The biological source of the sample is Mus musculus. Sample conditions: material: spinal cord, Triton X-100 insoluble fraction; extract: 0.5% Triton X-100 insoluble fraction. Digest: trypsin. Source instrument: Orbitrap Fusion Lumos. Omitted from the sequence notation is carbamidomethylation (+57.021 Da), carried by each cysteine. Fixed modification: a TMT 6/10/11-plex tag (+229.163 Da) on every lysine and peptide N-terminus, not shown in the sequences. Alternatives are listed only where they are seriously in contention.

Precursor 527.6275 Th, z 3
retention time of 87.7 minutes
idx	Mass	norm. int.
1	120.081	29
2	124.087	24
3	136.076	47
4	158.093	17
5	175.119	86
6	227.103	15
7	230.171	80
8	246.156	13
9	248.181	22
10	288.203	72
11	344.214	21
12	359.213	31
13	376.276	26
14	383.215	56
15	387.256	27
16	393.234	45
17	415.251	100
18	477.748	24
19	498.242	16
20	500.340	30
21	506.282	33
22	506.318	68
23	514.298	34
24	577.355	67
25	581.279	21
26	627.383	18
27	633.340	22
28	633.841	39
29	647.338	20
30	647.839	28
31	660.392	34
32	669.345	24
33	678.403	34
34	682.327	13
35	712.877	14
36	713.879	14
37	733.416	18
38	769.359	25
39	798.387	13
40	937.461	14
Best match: EFYERLPELR (99%)
Mods: only the fixed ones
Calculated monoisotopic mass: 1579.8561 Da
Mass error: +2.9 ppm
Cleavages seen: 8 of 9
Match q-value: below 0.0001
Protein: Glycogen phosphorylase, brain form (Pygb, Q8CI94)
Species: Mus musculus
Annotated peaks:
ion	m/z
y1	175.12
y2	288.20
y4	514.30
y5	627.38
b1	359.21
b2	506.28
b3	669.35
b4	798.39
b5^2	477.75
b8^2	647.34
y1-NH3	158.09
b5-NH3	937.46
imm(F)	120.08
imm(Y)	136.08
tag ion	230.17
b8^2+i	647.84